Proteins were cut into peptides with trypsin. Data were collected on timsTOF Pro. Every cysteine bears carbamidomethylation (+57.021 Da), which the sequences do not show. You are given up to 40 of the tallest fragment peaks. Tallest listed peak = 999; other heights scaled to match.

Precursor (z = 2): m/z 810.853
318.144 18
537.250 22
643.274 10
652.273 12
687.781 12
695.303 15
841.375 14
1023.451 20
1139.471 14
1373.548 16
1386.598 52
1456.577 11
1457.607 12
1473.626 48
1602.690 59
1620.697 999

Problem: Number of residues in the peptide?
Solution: It contains 14 residues.

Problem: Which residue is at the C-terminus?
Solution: K = lysine.

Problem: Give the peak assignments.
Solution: y5 537.250; y6 652.273; y9 1023.451; y11^2 643.274; y12 1386.598; y13 1473.626; b7 841.375; b12 1373.548; b3-H2O 318.144; b13-H2O 1456.577; precursor 1620.697

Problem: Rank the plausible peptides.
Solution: FSTFDKDQDSSDTK - 99%

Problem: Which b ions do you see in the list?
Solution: b7 and b12.